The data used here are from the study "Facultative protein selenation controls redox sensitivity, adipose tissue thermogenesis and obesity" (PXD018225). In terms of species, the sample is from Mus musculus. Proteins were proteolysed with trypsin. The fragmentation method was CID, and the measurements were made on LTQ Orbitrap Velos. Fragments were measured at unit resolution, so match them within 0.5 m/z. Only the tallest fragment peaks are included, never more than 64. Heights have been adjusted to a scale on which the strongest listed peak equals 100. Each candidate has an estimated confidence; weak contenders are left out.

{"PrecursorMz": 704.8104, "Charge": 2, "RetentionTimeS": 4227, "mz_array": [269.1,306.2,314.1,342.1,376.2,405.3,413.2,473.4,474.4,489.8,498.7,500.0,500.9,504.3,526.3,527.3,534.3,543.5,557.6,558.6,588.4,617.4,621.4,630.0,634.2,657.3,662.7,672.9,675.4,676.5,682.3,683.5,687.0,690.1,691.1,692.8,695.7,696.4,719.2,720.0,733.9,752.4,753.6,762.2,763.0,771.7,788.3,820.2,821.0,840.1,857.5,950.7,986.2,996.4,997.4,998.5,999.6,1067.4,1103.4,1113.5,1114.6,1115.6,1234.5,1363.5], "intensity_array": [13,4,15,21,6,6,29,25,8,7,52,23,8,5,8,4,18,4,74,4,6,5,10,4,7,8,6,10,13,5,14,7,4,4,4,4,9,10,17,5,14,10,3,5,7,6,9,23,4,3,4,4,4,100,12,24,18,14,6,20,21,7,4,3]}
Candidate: C(+125.05)LAPM(+15.99)MSEVMR 75%; or C(+125.05)LAP(+15.99)MMSEVMR 20%
The fragments leave the site open.
Protein: Trifunctional enzyme subunit alpha, mitochondrial (Hadha, Q8BMS1) | Protein positions: 550-560 | Taxon: Mus musculus | Neutral mass: 1407.606 Da
Explained peaks (top candidate): 306.2 y2, 405.3 y3, 534.3 y4, 621.4 y5, 752.4 y6, 996.4 y8, 498.7 y8²⁺, 1067.4 y9, 342.1 b2, 413.2 b3, 657.3 b5, 788.3 b6, 1103.4 b9, 1234.5 b10, 314.1 a2, 695.7 precursor-H2O²⁺, 997.4 y8+i